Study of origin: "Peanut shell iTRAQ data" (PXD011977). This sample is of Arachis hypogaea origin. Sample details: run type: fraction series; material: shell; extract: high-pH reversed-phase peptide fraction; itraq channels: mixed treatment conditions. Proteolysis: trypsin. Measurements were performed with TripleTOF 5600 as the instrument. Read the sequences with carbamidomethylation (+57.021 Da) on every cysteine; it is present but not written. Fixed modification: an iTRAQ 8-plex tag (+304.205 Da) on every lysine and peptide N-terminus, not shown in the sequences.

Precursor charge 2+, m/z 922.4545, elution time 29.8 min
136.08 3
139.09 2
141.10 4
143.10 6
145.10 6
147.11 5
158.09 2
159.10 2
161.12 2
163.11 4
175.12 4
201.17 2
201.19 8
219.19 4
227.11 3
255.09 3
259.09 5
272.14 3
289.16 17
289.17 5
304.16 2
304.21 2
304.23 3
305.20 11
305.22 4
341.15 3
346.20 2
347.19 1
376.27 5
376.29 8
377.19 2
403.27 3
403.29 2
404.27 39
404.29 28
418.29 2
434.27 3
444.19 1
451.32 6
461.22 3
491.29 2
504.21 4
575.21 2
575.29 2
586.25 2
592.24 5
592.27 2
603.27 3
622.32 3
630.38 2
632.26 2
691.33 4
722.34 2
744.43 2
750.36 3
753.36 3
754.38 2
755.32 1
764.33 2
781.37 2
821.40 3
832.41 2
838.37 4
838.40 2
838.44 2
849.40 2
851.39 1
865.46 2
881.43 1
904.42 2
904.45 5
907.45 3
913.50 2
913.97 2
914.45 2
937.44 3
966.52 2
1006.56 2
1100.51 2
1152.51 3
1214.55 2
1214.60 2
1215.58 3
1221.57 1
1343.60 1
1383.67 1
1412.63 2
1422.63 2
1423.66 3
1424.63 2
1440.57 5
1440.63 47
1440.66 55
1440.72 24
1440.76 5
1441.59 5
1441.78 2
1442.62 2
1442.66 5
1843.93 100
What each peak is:
y1	175.12
y2	289.16
y4	461.22
y6	691.33
y7	838.40
y8	937.44
y9	1100.51
y10	1214.55
y11	1343.60
y12	1440.66
b1	404.29
b3	630.38
b4	744.43
b6	1006.56
b10	1440.76
y1-NH3	158.09
y2-NH3	272.14
y4-NH3	444.19
y12-H2O	1422.63
y12-NH3	1423.66
a1	376.29
precursor-NH3^2+	913.97
internal-PENY	504.21
immonium Y	136.08
Likeliest peptide: VPENYVFVMGDNR (secure)
PTMs: only the fixed ones
Chemical formula: C75[13C]7H126N21[15N]O24S
Share of listed intensity explained: 28%
Bond coverage: 11 of 12
Measured neutral mass: 1842.894 Da
Order taken from the database: V8-M9